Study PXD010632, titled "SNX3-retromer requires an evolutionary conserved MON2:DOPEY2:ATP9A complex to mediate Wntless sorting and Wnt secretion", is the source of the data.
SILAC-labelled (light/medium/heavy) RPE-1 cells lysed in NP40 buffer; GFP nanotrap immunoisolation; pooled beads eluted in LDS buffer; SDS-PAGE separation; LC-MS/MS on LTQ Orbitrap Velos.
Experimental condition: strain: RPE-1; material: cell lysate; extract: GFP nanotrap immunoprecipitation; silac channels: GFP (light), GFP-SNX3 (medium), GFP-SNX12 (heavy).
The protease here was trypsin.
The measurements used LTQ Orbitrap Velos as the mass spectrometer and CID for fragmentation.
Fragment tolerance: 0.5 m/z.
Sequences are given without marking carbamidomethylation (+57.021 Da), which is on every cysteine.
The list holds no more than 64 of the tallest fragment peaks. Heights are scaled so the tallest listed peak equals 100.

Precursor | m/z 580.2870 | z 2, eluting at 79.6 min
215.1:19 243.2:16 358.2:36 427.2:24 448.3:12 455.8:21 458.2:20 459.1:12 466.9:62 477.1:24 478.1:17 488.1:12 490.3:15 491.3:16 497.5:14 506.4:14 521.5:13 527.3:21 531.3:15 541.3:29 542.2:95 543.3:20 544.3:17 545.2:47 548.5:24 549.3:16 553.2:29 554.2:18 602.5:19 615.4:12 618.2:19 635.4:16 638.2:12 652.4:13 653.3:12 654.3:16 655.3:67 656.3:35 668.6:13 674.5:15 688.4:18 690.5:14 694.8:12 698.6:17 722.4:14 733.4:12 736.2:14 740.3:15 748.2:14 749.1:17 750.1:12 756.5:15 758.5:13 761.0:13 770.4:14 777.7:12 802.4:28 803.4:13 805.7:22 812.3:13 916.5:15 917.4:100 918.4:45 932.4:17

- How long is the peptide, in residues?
  It contains 9 residues.

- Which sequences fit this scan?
  * LEDFLDNQR(+10.01) | confident, 99%

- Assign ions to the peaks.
  m/z 427.2: y3 +NQR(+10.01)
m/z 542.2: y4 +D
m/z 655.3: y5 +L
m/z 802.4: y6 +F
m/z 917.4: y7 +D
m/z 358.2: b3 +LED
m/z 618.2: b5 +FL
m/z 733.4: b6 +D
m/z 215.1: a2
m/z 543.3: y4 isotope
m/z 656.3: y5 isotope
m/z 803.4: y6 isotope
m/z 918.4: y7 isotope

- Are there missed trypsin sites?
  None present.

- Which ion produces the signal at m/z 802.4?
  Ion y6 is the peak at m/z 802.4: the last 6 residues (FLDNQR), charge 1+.

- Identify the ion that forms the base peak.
  mz=917.4; ion=y7; description=the last 7 residues (DFLDNQR), charge 1+

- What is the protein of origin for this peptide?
  Serine/threonine-protein kinase N2 (PKN2, Q16513), residues 451 to 459.